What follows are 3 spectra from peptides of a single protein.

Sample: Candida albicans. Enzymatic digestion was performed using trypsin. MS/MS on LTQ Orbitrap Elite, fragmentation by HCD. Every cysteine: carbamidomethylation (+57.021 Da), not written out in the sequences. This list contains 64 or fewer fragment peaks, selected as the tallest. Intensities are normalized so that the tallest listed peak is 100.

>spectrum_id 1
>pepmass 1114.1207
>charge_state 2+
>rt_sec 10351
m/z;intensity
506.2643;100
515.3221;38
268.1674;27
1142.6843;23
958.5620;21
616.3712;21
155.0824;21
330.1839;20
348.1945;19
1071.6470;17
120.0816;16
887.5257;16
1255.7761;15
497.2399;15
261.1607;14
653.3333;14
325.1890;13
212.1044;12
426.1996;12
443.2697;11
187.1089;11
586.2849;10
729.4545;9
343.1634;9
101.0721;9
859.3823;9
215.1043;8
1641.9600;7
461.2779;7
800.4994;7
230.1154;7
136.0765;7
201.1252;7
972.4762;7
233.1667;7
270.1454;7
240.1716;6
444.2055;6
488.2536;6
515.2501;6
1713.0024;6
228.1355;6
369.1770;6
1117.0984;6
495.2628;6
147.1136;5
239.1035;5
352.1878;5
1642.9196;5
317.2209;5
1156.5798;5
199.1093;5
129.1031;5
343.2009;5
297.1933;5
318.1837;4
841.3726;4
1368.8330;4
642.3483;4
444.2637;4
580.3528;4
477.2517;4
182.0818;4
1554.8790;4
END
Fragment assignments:
ion	m/z
y1	147.1136
y3	317.2209
y5	515.3221
y6	616.3712
y7	729.4545
y8	800.4994
y9	887.5257
y10	958.5620
y11	1071.6470
y12	1142.6843
y13	1255.7761
y17	1641.9600
y18	1713.0024
b2	215.1043
b3	343.1634
b5	515.2501
b6	586.2849
b9	859.3823
b10	972.4762
b12	1156.5798
y1-H2O	129.1031
b4-H2O	426.1996
b5-H2O	497.2399
b9-H2O	841.3726
a2	187.1089
internal TP	199.1093
internal QT-H2O	212.1044
internal VQ	228.1355
internal QT	230.1154
internal PTA	270.1454
internal AIAS	343.2009
immonium Q	101.0721
Candidate: DVQTAASDALLAIASAITPTAVK - 99%

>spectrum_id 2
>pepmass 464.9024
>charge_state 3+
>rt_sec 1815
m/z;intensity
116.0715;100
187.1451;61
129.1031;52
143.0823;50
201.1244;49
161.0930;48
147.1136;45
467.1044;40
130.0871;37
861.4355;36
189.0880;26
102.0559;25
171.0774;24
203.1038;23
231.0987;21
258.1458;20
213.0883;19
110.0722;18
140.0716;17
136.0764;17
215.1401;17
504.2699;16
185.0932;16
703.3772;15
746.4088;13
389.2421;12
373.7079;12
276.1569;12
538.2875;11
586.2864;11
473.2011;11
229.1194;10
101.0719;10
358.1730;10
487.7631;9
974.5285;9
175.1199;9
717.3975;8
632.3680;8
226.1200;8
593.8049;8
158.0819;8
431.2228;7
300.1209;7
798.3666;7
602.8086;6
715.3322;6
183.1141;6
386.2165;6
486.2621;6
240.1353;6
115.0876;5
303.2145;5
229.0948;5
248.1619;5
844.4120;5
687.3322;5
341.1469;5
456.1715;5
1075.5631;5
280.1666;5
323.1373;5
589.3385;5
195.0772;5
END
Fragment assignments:
ion	m/z
y1	147.1136
y2	276.1569
y3	389.2421
y4	504.2699
y5	632.3680
y6	746.4088
y6^2+	373.7079
y7	861.4355
y7^2+	431.2228
y8	974.5285
y8^2+	487.7631
y9	1075.5631
y9^2+	538.2875
y10^2+	602.8086
b2	189.0880
y1-H2O	129.1031
y1-NH3	130.0871
y2-H2O	258.1458
y4-H2O	486.2621
y7-NH3	844.4120
y10-H2O^2+	593.8049
b2-H2O	171.0774
b3-H2O	300.1209
a2	161.0930
internal DNK	358.1730
internal DNKD	473.2011
immonium E	102.0559
Candidate: STETIDNKDIEK - 99%

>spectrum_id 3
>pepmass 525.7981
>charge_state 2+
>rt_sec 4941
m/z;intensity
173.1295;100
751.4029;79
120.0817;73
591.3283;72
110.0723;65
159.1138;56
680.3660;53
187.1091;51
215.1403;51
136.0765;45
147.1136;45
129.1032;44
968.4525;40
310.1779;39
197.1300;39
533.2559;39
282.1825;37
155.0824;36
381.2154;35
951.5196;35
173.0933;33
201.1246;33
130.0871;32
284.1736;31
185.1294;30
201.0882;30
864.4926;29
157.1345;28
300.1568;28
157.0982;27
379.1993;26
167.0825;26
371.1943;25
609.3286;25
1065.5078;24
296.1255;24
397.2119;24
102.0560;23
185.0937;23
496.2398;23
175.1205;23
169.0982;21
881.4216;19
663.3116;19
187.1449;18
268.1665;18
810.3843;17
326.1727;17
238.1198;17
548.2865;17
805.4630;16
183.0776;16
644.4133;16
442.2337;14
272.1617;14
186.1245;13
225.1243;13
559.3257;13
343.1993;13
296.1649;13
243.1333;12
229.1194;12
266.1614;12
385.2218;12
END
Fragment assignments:
ion	m/z
y1	147.1136
y2	310.1779
y3	381.2154
y4	496.2398
y5	609.3286
y6	680.3660
y7	751.4029
y8	864.4926
y9	951.5196
b2	187.1091
y1-H2O	129.1032
y1-NH3	130.0871
y5-H2O^2+	296.1649
b2-H2O	169.0982
b3-H2O	282.1825
a2	159.1138
internal SLA	272.1617
internal ALD	300.1568
internal SLAA	343.1993
internal AALD	371.1943
immonium Y	136.0765
Candidate: VSLAALDAYK - 99%

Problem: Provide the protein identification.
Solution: Elongation factor 3 (CEF3, P25997).

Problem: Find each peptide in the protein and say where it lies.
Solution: VSLAALDAYK (66-75), DVQTAASDALLAIASAITPTAVK (108-130), STETIDNKDIEK (200-211).

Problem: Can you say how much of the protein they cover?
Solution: The sequence coverage is 45 of 1050 residues, equal to 4%.